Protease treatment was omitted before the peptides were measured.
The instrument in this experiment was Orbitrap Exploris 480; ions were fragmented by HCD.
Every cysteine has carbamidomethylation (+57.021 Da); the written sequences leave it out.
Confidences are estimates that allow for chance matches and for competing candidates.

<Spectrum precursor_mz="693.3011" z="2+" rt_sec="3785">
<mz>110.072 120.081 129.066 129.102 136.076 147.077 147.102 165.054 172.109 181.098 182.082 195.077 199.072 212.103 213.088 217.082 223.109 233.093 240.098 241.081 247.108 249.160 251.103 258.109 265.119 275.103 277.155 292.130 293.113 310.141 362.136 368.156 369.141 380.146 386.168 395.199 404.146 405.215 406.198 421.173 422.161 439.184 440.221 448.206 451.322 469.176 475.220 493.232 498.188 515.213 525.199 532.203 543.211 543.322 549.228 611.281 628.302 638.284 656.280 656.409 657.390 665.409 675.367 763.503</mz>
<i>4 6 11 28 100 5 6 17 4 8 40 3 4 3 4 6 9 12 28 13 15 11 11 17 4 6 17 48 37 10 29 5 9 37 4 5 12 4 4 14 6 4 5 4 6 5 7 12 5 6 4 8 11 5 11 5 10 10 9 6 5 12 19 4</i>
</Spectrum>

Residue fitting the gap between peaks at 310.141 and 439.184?
The gap is 129.043, which matches glutamate (E), residue mass 129.043.

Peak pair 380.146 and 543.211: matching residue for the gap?
Gap: 163.065 | Match: tyrosine (Y) | Residue mass: 163.063

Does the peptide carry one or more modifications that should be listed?
No modifications to list.

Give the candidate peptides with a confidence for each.
YSEYLYQEQY, probability 0.99

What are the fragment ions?
136.08 is immonium Y, 182.08 is y1, 199.07 is SE-H2O internal, 217.08 is SE internal, 223.11 is a2, 233.09 is b2-H2O, 240.10 is QE-H2O internal, 249.16 is YL-CO internal, 251.10 is b2, 258.11 is QE internal, 277.16 is YL internal, 292.13 is y2-H2O, 293.11 is y2-NH3, 310.14 is y2, 362.14 is b3-H2O, 368.16 is QEQ-H2O internal, 380.15 is b3, 386.17 is QEQ internal, 405.22 is LYQ internal, 406.20 is EYL internal, 421.17 is y3-H2O, 422.16 is y3-NH3, 439.18 is y3, 440.22 is YLY internal, 493.23 is SEYL internal, 515.21 is a4, 525.20 is b4-H2O, 543.21 is b4, 549.23 is y4-H2O, 638.28 is b5-H2O